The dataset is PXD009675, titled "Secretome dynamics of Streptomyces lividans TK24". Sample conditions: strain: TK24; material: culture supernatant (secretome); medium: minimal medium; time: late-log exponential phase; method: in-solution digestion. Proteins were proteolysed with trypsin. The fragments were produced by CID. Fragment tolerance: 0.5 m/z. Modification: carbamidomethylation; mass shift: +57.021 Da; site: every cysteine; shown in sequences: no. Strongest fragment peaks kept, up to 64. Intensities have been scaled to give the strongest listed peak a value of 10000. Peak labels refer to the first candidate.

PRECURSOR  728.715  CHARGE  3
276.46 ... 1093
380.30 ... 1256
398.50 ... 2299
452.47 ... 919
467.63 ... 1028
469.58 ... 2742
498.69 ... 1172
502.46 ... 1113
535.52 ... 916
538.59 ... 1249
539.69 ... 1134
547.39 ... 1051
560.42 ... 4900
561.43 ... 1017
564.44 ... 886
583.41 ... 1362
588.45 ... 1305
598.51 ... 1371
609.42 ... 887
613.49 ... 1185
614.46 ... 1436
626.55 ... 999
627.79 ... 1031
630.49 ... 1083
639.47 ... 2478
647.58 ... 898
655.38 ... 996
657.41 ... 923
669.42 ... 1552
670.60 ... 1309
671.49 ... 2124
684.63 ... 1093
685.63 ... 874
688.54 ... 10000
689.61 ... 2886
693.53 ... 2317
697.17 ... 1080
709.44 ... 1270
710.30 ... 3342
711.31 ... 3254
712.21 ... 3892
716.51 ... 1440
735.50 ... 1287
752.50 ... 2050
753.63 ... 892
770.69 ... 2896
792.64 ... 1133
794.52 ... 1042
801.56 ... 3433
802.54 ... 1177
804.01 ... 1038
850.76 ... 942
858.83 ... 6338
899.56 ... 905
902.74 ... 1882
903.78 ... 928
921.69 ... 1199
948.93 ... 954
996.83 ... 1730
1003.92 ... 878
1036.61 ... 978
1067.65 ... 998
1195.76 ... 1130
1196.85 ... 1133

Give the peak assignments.
276.46 y2 +TR, 560.42 y5 +GQV, 688.54 y6 +Q, 801.56 y7 +I, 902.74 y8 +T, 1003.92 y9 +T, 858.83 y16++, 398.50 b5, 469.58 b6 +A, 657.41 b8 +ST, 770.69 b9 +I, 498.69 b11++ +KP, 380.30 b5-H2O, 639.47 b8-H2O, 752.50 b9-H2O, 561.43 y5 iso1, 689.61 y6 iso1, 753.63 b9-H2O iso1, 802.54 y7 iso1, 903.78 y8 iso1

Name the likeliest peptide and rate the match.
AGGPDASTIKPGETTIQGQVTR (secure, 99%)

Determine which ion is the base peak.
At m/z 688.54 the ion is y6, which denotes the last 6 residues (QGQVTR), charge 1+.

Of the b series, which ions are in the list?
b5, b6, b8, b9 and b11.

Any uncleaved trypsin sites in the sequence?
Zero.